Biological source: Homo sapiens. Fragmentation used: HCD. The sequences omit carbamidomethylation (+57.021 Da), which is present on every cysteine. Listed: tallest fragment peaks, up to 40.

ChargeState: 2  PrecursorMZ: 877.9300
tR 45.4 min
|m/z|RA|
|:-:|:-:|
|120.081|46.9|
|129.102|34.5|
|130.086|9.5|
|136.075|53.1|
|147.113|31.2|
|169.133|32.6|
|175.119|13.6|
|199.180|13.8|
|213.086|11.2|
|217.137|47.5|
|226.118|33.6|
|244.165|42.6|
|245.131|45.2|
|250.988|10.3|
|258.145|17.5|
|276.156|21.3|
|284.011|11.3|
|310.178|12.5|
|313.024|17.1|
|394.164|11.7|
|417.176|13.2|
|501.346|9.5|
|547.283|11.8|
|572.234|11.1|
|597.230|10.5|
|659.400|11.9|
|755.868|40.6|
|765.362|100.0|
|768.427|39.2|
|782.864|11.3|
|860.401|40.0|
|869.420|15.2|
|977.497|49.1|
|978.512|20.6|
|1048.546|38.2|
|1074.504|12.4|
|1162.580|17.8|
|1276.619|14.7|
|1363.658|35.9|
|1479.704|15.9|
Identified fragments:
  147.113 y1
  276.156 y2
  547.283 y4
  765.362 y6
  977.497 y8
  1048.546 y9
  1162.580 y10
  1276.619 y11
  1363.658 y12
  755.868 y13(2+)
  245.131 b2
  1479.704 b13
  129.102 y1-18
  130.086 y1-17
  258.145 y2-18
  860.401 b8-17
  217.137 a2
  869.420 precursor-17(2+)
  120.081 imm(F)
Call: LMFSNNAVISMRDEK, 0.90
Modified residues: none
Elemental formula: C74H123N21O24S2
Precursor mass error: -2.1 ppm
Explained intensity: 61%
Bond coverage: 10 of 14
Protein: G protein-activated inward rectifier potassium channel 4 (KCNJ5, P48544)
Protein positions: 200-214
Measured neutral mass: 1753.845 Da
Order taken from the database: L1-M2, V8-I9, S10-M11, R12-D13